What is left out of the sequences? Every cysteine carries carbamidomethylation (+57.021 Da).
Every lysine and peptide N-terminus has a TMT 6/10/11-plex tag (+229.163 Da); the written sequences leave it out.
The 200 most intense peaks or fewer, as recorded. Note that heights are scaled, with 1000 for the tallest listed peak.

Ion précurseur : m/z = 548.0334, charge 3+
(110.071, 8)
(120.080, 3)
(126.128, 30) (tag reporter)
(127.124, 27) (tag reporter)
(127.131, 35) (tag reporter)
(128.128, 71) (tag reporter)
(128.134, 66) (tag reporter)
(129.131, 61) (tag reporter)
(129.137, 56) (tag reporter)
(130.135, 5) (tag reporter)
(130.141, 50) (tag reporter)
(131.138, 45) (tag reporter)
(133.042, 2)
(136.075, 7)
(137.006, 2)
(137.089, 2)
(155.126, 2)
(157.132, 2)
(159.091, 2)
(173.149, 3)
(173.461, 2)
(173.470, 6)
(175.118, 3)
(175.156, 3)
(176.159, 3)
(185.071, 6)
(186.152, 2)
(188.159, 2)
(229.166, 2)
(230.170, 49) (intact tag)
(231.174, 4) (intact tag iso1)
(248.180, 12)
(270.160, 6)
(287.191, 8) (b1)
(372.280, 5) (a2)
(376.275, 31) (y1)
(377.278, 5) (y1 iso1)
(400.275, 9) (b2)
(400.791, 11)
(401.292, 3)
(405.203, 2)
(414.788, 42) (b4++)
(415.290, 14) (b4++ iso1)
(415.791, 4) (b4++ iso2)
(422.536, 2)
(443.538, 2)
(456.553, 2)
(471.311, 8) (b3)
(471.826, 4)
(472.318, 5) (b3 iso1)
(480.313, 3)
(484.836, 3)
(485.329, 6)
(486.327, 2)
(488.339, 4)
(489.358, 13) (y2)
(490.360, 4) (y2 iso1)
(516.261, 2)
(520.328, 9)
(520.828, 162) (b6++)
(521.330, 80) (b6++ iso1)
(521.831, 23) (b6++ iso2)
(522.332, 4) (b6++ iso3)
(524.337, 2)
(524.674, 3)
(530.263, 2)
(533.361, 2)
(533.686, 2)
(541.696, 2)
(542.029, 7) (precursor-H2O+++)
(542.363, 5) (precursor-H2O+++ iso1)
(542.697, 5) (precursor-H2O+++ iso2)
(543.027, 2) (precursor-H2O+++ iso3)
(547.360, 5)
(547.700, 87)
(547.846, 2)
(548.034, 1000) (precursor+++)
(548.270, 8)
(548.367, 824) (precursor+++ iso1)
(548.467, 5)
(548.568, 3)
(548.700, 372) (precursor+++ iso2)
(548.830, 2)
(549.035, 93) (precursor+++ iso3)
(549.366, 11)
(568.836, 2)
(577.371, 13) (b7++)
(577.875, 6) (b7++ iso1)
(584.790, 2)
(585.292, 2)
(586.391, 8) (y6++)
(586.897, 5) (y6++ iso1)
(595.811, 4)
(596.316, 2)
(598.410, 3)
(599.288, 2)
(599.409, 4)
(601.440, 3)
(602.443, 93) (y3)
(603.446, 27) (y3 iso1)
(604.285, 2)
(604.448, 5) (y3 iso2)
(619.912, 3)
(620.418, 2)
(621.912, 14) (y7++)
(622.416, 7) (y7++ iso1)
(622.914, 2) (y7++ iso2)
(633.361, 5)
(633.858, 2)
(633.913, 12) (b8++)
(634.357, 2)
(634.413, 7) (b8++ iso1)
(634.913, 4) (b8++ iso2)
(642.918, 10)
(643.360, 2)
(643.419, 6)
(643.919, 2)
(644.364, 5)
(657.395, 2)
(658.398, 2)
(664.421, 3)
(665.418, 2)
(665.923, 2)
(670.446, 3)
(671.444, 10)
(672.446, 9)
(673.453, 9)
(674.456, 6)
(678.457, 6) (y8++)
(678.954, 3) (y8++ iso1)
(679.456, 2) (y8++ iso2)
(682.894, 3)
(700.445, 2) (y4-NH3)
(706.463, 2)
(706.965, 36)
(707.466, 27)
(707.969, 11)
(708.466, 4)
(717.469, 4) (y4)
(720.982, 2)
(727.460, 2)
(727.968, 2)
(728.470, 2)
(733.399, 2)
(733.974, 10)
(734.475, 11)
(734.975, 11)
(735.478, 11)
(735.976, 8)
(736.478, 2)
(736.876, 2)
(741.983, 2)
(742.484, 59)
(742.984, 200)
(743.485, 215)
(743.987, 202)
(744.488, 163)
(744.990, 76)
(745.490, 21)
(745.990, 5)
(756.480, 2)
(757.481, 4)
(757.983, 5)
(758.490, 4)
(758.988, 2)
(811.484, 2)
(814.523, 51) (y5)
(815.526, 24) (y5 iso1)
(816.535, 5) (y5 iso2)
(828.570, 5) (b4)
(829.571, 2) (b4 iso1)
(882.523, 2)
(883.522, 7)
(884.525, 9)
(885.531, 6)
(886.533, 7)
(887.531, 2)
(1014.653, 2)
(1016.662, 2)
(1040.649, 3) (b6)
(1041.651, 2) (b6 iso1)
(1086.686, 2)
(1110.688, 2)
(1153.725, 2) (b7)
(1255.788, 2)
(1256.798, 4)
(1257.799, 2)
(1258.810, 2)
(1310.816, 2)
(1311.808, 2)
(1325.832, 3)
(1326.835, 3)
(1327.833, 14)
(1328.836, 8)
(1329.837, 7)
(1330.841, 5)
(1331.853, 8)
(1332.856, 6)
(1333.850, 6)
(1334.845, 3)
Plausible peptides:
1) GLAKPDLLK 0.99
Modified residues: only the fixed ones; Monoisotopic mass: 1641.0798 Da; Error: -0.8 ppm; Cleavages seen: 8 of 8; Protein match: Phenol 2-monooxygenase-like protein (CTHT_0053520, G0SDZ2); Position in protein: 401-409; Neutral mass: 1641.078 Da; Order not fixed by the main ion series: none

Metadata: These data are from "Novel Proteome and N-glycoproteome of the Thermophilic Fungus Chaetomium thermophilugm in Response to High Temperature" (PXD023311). The sample analysed here came from Thermochaetoides thermophila. The sample: strain: CGMCC 3.17990; material: mycelium; medium: CCM medium; time: 3 days growth; temperature: 30, 50 and 55 °C mixed in one TMT set; fraction: 3. Digestion was done with trypsin. The measurements used Q Exactive Plus as the mass spectrometer and HCD for fragmentation.